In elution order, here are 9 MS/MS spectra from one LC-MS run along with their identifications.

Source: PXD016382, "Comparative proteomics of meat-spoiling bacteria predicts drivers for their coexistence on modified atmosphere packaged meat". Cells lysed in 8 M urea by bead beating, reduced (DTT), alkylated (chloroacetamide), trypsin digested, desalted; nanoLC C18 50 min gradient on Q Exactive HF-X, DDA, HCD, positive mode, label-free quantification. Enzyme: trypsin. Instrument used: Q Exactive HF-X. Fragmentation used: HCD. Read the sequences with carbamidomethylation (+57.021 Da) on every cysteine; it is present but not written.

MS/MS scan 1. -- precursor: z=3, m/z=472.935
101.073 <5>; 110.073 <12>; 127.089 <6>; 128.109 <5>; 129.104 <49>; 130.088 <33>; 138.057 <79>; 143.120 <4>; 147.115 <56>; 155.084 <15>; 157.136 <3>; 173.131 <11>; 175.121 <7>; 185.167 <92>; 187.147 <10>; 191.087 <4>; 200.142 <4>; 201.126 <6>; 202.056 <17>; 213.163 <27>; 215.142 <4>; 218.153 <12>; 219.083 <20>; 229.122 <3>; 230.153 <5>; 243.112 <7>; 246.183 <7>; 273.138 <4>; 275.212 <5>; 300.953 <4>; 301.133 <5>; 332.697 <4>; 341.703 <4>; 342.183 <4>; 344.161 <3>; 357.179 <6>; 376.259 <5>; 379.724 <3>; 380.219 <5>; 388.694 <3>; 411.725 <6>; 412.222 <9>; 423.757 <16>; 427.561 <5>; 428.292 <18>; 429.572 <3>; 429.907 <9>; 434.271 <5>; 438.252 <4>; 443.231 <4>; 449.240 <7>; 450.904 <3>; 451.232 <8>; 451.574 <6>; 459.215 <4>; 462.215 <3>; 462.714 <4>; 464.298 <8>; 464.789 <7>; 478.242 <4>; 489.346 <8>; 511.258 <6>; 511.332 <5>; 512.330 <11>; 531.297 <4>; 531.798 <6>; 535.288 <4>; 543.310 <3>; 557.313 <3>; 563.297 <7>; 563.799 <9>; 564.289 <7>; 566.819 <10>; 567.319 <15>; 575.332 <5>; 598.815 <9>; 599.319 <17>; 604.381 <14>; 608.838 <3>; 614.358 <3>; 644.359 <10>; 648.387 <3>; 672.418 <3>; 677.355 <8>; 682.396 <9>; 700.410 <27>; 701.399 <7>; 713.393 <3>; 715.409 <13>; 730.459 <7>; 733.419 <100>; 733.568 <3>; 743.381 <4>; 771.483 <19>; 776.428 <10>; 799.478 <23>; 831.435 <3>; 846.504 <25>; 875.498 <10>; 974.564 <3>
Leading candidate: VTNQVVVIDHHR, 90%
Theoretical neutral mass: 1415.7633 Da
Share of listed intensity explained: 8%
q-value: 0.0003
Protein's organism: Carnobacterium maltaromaticum
Fragment assignments: 101.073 is Q immonium | 110.073 is H immonium | 173.131 is a2 | 175.121 is y1 | 201.126 is b2 | 438.252 is y7^2 | 443.231 is b4 | 449.240 is y3 | 543.310 is y9-17^2 | 608.838 is y10^2 | 677.355 is y5 | 776.428 is y6 | 875.498 is y7 | 974.564 is y8

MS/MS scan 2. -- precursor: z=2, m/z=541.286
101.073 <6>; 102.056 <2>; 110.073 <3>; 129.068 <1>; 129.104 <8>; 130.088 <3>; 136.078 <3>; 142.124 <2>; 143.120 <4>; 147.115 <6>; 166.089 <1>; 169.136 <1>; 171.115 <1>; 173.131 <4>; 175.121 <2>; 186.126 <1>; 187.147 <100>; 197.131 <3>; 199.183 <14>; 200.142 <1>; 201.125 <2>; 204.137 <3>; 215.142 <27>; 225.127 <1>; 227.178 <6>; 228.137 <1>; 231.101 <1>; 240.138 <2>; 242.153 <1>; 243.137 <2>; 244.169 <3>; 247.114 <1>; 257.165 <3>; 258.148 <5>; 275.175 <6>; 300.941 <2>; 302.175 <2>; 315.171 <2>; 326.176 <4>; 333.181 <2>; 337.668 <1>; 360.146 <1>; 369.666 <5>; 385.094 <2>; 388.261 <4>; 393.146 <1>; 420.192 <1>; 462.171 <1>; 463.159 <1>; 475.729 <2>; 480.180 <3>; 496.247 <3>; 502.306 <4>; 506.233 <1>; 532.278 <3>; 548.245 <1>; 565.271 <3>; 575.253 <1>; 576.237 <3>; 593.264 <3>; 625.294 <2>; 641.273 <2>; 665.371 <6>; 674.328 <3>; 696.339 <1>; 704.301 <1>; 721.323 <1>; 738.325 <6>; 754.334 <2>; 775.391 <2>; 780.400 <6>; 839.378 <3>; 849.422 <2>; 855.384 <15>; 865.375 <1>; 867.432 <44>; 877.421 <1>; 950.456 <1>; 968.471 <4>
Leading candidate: ILTEEYEGK, 90%
Theoretical neutral mass: 1080.5339 Da
Share of listed intensity explained: 21%
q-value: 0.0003
Protein's organism: Carnobacterium maltaromaticum
Fragment assignments: 102.056 is E immonium | 129.104 is y1-18 | 130.088 is y1-17 | 136.078 is Y immonium | 147.115 is y1 | 186.126 is y2-18 | 199.183 is a2 | 204.137 is y2 | 227.178 is b2 | 315.171 is y3-18 | 333.181 is y3 | 475.729 is y8-18^2 | 496.247 is y4 | 532.278 is precursor-18^2 | 625.294 is y5 | 754.334 is y6 | 855.384 is y7 | 950.456 is y8-18 | 968.471 is y8

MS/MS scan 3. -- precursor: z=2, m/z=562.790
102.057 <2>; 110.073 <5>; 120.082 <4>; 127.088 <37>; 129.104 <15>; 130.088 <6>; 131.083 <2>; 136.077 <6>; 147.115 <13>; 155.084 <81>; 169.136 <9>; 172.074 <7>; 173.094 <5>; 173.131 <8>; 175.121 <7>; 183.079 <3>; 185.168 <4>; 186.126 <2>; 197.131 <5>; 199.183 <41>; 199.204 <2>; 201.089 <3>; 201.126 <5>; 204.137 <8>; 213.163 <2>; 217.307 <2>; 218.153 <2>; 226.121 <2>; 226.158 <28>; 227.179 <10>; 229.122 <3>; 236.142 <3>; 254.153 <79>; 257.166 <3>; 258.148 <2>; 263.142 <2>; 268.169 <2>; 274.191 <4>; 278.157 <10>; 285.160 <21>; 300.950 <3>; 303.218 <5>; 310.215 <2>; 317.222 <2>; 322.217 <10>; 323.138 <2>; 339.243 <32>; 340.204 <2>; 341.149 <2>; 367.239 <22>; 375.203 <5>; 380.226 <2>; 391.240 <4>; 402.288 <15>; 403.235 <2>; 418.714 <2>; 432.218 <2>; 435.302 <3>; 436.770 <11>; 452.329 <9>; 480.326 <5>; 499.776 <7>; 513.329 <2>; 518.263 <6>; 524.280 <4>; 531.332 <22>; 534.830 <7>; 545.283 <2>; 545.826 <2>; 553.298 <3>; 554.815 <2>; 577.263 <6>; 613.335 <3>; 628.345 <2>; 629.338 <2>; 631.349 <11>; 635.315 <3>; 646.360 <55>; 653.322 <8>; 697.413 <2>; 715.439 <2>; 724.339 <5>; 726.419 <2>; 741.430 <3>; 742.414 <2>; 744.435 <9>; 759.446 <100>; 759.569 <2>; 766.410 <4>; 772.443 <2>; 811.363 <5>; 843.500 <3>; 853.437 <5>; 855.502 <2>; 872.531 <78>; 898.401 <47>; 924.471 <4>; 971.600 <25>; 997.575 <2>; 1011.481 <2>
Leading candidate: LISSFSDAER, 90%
Theoretical neutral mass: 1123.5510 Da
Share of listed intensity explained: 13%
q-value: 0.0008
Protein's organism: Carnobacterium maltaromaticum
Fragment assignments: 102.057 is E immonium | 120.082 is F immonium | 175.121 is y1 | 199.183 is a2 | 227.179 is b2 | 375.203 is y3 | 577.263 is y5 | 724.339 is y6 | 811.363 is y7 | 898.401 is y8 | 1011.481 is y9
Further peaks fit a co-eluting peptide: EAASIETFEK, charge 2, m/z 562.78; its peaks: 147.115 is y1 | 201.089 is b2 | 524.280 is y4 | 653.322 is y5 | 766.410 is y6 | 853.437 is y7

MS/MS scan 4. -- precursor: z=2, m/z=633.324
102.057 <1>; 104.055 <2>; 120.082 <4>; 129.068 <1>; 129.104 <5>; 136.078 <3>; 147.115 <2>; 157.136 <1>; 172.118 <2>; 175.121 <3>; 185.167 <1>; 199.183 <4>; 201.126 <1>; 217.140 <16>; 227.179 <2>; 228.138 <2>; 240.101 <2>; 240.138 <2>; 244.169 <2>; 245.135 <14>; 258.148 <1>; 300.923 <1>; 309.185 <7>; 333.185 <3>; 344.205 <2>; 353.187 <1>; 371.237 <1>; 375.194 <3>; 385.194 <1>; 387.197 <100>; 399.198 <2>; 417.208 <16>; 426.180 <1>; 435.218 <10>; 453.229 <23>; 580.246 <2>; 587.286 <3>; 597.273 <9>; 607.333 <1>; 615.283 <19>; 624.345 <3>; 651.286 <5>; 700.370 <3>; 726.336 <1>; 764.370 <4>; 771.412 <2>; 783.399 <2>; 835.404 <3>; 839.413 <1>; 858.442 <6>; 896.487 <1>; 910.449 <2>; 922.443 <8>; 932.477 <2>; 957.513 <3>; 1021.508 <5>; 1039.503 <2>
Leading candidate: MLVSALAEM(ox)ER, 99%
Theoretical neutral mass: 1264.6155 Da
Share of listed intensity explained: 25%
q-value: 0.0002
Protein's organism: Carnobacterium maltaromaticum
Fragment assignments: 102.057 is E immonium | 104.055 is M immonium | 175.121 is y1 | 217.140 is a2 | 245.135 is b2 | 344.205 is b3 | 580.246 is y4 | 587.286 is y5-64 | 651.286 is y5 | 700.370 is y6-64 | 764.370 is y6 | 771.412 is y7-64 | 835.404 is y7 | 858.442 is y8-64 | 922.443 is y8 | 957.513 is y9-64 | 1021.508 is y9

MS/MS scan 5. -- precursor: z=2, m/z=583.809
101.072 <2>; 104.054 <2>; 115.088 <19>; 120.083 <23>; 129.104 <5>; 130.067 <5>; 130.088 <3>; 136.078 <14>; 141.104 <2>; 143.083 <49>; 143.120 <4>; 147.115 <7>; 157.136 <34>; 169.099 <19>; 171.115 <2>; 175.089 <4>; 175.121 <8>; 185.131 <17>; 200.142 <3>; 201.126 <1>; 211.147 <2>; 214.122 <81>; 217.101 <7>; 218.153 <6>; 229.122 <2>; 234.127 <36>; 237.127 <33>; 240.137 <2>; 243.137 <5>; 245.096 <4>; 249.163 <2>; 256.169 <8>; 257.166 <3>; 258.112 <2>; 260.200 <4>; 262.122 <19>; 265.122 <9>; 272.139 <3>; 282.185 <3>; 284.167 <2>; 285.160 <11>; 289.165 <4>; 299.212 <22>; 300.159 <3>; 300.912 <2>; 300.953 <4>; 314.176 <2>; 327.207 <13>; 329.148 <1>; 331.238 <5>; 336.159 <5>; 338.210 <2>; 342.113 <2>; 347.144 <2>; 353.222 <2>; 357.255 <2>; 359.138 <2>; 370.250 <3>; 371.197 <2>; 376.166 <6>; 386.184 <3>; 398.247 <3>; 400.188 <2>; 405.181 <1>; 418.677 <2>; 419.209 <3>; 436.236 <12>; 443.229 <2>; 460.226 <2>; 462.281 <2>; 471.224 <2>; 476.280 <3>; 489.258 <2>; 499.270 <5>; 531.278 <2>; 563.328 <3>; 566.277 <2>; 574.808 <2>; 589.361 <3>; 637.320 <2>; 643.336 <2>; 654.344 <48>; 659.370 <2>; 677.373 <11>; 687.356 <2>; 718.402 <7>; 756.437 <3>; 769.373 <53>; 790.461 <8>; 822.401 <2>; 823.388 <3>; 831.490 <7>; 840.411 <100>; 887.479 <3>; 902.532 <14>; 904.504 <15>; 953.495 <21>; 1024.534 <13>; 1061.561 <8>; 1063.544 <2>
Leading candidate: AAAIADAFFNR, 99%
Theoretical neutral mass: 1165.5880 Da
Share of listed intensity explained: 65%
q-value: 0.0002
Protein's organism: Carnobacterium maltaromaticum
Fragment assignments: 115.088 is a2 | 120.083 is F immonium | 143.083 is b2 | 157.136 is int(AI-28) | 175.121 is y1 | 185.131 is int(AI) | 214.122 is b3 | 234.127 is int(FN-28) | 256.169 is int(AAI) | 258.112 is int(ADA) | 262.122 is int(FN) | 272.139 is y2-17 | 289.165 is y2 | 299.212 is a4 | 300.159 is int(IAD) | 327.207 is b4 | 370.250 is a5 | 371.197 is int(AIAD) | 398.247 is b5 | 405.181 is int(ADAF) | 419.209 is y3-17 | 436.236 is y3 | 566.277 is y4-17 | 574.808 is precursor-18^2 | 637.320 is y5-17 | 654.344 is y5 | 769.373 is y6 | 822.401 is y7-18 | 823.388 is y7-17 | 840.411 is y7 | 953.495 is y8 | 1024.534 is y9

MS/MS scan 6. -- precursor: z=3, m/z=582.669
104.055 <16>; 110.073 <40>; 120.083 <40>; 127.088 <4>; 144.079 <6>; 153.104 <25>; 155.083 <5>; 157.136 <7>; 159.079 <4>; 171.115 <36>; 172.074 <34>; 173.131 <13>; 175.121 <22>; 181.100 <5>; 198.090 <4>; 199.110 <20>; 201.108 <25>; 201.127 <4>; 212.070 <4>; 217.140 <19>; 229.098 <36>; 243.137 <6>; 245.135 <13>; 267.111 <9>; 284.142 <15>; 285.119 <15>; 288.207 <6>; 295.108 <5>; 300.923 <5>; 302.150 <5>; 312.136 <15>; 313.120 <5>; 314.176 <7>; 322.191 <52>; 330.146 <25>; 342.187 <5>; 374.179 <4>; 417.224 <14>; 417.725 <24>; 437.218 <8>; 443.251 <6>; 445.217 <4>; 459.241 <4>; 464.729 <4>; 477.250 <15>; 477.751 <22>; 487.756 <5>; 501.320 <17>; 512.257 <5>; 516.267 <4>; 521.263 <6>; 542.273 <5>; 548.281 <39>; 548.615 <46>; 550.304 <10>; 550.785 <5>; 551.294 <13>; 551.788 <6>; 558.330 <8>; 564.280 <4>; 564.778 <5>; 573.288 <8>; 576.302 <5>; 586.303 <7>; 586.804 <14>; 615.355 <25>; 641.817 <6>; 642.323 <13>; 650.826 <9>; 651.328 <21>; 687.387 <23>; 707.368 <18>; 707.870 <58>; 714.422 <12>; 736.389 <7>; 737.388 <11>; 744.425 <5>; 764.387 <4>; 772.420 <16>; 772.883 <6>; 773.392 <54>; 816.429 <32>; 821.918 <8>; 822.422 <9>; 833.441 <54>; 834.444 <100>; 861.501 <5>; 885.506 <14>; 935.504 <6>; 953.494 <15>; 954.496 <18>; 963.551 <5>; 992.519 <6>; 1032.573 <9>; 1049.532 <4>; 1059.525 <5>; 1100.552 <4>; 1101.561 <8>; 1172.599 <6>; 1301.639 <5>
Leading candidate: NRPIGSFLFVGPTGVGK, 90%
Theoretical neutral mass: 1744.9624 Da
Share of listed intensity explained: 10%
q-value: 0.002
Fragment assignments: 120.083 is F immonium | 443.251 is b8^2 | 558.330 is y6 | 615.355 is y7 | 714.422 is y8 | 744.425 is a7 | 772.420 is b7 | 861.501 is y9 | 885.506 is b8 | 1032.573 is b9
Further peaks fit a co-eluting peptide: NGGTPWLDFR, charge 2, m/z 581.79; its peaks: 172.074 is b2 | 175.121 is y1 | 322.191 is y2 | 330.146 is b4 | 437.218 is y3 | 550.304 is y4 | 736.389 is y5 | 833.441 is y6

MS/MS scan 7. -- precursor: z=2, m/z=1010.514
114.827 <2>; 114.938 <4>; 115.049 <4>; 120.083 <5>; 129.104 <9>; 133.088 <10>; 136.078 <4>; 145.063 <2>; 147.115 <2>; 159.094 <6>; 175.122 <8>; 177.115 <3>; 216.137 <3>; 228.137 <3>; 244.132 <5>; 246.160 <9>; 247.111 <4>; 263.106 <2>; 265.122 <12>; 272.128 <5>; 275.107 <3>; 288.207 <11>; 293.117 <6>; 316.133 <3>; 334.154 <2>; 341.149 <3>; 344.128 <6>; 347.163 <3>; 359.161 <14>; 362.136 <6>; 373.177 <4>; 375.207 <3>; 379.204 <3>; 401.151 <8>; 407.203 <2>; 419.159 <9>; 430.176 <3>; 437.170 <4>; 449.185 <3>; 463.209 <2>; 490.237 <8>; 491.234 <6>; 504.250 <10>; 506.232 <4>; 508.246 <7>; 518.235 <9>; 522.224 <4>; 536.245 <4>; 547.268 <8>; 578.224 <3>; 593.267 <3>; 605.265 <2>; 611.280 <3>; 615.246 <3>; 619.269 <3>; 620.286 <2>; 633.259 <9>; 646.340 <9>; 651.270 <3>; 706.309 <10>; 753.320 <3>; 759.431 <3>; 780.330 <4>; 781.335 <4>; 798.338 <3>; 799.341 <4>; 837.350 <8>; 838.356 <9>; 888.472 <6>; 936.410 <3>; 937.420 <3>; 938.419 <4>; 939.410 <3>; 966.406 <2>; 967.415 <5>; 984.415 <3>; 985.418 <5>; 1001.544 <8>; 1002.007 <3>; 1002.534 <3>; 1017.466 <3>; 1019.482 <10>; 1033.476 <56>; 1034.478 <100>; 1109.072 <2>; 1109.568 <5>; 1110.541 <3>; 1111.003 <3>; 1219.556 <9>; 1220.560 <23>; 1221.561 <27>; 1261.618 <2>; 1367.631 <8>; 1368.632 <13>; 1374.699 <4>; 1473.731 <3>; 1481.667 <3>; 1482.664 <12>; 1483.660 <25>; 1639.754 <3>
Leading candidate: (pyro)-QGIQHVIEIPLTDAEMDK, 90%
Theoretical neutral mass: 2018.9983 Da
Share of listed intensity explained: 11%
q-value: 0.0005
Protein's organism: Carnobacterium maltaromaticum
Fragment assignments: 129.104 is y1-18 | 147.115 is y1 | 244.132 is y2-18 | 265.122 is b3-17 | 522.224 is y4 | 547.268 is b5 | 593.267 is y5 | 646.340 is b6 | 759.431 is b7 | 888.472 is b8 | 1002.007 is precursor-17^2 | 1019.482 is y9 | 1261.618 is y11 | 1374.699 is y12

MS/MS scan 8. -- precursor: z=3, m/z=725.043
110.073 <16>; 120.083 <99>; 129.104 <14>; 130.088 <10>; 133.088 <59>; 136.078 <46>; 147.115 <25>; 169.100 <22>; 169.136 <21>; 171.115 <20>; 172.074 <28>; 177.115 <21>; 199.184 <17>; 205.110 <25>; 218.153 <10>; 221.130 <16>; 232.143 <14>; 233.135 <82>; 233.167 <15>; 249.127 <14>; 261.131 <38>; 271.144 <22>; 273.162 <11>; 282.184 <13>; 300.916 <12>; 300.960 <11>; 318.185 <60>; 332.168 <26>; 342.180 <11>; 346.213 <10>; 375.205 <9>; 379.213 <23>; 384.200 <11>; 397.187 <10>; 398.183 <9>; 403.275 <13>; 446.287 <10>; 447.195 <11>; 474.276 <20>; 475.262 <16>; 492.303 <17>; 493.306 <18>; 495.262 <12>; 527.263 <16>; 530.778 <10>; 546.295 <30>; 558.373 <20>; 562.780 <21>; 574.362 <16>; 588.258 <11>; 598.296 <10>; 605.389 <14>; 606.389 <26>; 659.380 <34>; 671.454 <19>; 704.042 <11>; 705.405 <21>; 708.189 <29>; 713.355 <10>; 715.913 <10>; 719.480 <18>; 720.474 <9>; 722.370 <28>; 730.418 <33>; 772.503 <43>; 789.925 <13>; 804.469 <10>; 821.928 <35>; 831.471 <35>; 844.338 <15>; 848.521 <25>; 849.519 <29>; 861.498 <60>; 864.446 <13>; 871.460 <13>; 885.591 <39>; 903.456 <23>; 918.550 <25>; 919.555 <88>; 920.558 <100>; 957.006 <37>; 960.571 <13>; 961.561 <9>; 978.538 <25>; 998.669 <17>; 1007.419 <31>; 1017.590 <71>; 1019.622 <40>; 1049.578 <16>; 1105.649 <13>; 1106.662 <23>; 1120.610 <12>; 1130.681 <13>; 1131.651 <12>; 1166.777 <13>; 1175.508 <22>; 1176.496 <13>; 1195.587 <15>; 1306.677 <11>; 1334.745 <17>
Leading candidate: M(ox)LADIAVHDAAAFTALAEQAK, 90%
Theoretical neutral mass: 2172.0885 Da
Share of listed intensity explained: 29%
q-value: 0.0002
Fragment assignments: 110.073 is H immonium | 120.083 is F immonium | 129.104 is y1-18 | 130.088 is y1-17 | 147.115 is y1 | 218.153 is y2 | 233.135 is a2 | 261.131 is b2 | 332.168 is b3 | 346.213 is y3 | 447.195 is b4 | 475.262 is y4 | 527.263 is b10^2 | 546.295 is y5 | 562.780 is b11^2 | 598.296 is b12^2 | 659.380 is y6 | 713.355 is b14-18^2 | 722.370 is y14^2 | 730.418 is y7 | 831.471 is y8 | 957.006 is y19^2 | 978.538 is y9 | 1049.578 is y10 | 1120.610 is y11 | 1195.587 is b12 | 1306.677 is y13
Further peaks fit a co-eluting peptide: FVHNDACYPAIITIGQLIK, charge 3, m/z 725.07; its peaks: 671.454 is y6 | 772.503 is y7 | 885.591 is y8 | 998.669 is y9 | 1007.419 is b8 | 1175.508 is b10

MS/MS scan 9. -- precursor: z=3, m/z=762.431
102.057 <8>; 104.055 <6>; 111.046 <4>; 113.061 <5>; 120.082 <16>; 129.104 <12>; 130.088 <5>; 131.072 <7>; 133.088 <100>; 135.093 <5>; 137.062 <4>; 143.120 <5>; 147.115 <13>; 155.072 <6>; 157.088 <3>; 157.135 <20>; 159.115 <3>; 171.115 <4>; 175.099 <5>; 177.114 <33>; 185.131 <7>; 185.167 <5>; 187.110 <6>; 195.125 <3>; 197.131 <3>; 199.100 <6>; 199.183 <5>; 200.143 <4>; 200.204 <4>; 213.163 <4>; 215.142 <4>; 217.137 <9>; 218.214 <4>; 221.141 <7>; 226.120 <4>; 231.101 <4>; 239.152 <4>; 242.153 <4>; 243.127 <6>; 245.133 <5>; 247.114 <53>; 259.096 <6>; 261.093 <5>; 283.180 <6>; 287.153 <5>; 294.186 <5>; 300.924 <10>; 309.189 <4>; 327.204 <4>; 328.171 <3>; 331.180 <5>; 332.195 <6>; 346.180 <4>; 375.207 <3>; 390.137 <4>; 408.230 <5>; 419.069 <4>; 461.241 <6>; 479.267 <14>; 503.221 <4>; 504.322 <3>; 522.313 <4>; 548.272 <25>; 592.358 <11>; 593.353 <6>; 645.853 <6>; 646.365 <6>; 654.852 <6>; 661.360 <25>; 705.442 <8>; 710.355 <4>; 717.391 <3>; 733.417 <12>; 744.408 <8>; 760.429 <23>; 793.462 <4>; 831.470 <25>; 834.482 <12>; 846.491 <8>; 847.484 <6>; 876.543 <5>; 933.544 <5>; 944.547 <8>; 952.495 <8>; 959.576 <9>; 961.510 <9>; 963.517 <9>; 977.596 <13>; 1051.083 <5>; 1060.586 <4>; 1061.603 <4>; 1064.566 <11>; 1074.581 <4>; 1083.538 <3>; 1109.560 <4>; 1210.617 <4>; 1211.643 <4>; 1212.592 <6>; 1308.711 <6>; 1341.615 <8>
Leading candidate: AIGITHIGLTPFTEELIANFK, 99%
Theoretical neutral mass: 2284.2467 Da
Share of listed intensity explained: 27%
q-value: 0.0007
Protein's organism: Carnobacterium maltaromaticum
Fragment assignments: 102.057 is E immonium | 120.082 is F immonium | 129.104 is y1-18 | 130.088 is y1-17 | 147.115 is y1 | 157.135 is a2 | 185.131 is b2 | 242.153 is b3 | 294.186 is y2 | 328.171 is int(TPF-18) | 346.180 is int(TPF) | 408.230 is y3 | 479.267 is y4 | 592.358 is y5 | 593.353 is b6 | 645.853 is y11-18^2 | 654.852 is y11^2 | 705.442 is y6 | 834.482 is y7 | 876.543 is b9 | 959.576 is b10-18 | 963.517 is y8 | 977.596 is b10 | 1051.083 is y19^2 | 1064.566 is y9 | 1211.643 is y10 | 1308.711 is y11
Further peaks fit a co-eluting peptide: AKEFSFEIMEEIAVLSENAK, charge 3, m/z 762.39; its peaks: 200.143 is b2 | 332.195 is y3 | 461.241 is y4 | 548.272 is y5 | 661.360 is y6 | 760.429 is y7 | 831.470 is y8 | 944.547 is y9 | 952.495 is b8 | 1083.538 is b9 | 1341.615 is b11